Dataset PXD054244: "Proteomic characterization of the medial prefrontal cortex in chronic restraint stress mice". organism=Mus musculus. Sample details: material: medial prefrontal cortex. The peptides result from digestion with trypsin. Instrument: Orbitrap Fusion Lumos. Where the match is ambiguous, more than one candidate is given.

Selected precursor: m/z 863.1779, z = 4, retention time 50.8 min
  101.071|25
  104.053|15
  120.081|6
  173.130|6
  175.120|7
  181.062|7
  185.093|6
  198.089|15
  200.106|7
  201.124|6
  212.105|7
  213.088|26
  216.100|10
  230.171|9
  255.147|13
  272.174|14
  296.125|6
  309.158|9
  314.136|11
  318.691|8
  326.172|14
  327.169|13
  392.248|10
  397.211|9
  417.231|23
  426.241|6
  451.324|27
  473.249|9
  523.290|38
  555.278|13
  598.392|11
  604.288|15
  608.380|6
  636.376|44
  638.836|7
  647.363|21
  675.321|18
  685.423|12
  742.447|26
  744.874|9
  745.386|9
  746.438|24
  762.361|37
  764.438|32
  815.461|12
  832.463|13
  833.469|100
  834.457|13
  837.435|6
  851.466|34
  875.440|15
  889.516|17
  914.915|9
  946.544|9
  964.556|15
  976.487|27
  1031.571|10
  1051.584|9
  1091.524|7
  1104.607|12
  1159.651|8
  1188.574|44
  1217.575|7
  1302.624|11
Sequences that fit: {"[TMTpro]-SMLQSLSQNPDLAAQMQNPDTLSAMSNPR": "very strong"}
Modifications: a TMTpro tag on the N-terminus
Calculated monoisotopic mass: 3448.6710 Da
Precursor error: +3.3 ppm
Organism: Mus musculus
Neutral mass: 3448.682 Da
Order taken from the database: Q8-Q17, S26-N27
Fragment assignments: 175.120 is y1; 272.174 is y2; 473.249 is y4; 604.288 is y5; 675.321 is y6; 762.361 is y7; 875.440 is y8; 976.487 is y9; 1091.524 is y10; 1188.574 is y11; 1302.624 is y12; 392.248 is b1; 523.290 is b2; 636.376 is b3; 764.438 is b4; 851.466 is b5; 964.556 is b6; 1051.584 is b7; 255.147 is y2-NH3; 833.469 is b5-H2O; 946.544 is b6-H2O; 608.380 is a3; 173.130 is internal SL-CO; 185.093 is internal PD-CO; 198.089 is internal QS-H2O; 200.106 is internal AQ; 201.124 is internal SL; 212.105 is internal NP; 213.088 is internal PD; 216.100 is internal QS; 296.125 is internal PDT-H2O; 314.136 is internal PDT; 326.172 is internal PDL; 397.211 is internal PDLA; 101.071 is imm. Q; 104.053 is imm. M
Further peaks fit a co-eluting peptide: [TMTpro]-LGGDVSPTQIDVSQFGSFK[TMTpro] (3+, m/z 864.14): 451.324 is y1; 598.392 is y2; 685.423 is y3; 742.447 is y4; 746.438 is b5; 889.516 is y5; 1031.571 is b8; 1104.607 is y7